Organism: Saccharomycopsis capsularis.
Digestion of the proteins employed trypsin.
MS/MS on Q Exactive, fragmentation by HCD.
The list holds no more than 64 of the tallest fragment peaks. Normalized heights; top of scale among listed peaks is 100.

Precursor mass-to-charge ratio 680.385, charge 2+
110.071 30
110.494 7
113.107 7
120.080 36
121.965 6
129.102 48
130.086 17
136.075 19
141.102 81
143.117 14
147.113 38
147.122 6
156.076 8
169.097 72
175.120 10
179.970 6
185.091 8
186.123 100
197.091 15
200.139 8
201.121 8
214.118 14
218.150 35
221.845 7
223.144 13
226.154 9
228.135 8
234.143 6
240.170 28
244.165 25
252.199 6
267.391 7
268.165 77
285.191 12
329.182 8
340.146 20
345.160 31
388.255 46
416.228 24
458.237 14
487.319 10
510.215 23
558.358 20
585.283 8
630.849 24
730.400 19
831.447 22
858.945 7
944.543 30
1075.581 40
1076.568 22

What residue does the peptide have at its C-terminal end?
Lysine, i.e. K.

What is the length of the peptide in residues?
Length: 13 residues.

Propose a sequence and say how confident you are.
#1 VK[+57.0215]MLTGDAVGIAK	very likely

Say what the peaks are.
y1-H2O at 129.102; y1-NH3 at 130.086; y1 at 147.113; y2-H2O at 200.139; y2-NH3 at 201.121; y2 at 218.150; internal-AVG at 228.135; b2-NH3 at 268.165; b2 at 285.191; y4 at 388.255; b3 at 416.228; y5 at 487.319; y6 at 558.358; y12++ at 630.849; y8 at 730.400; y9 at 831.447; y10 at 944.543; y11 at 1075.581

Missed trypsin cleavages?
None.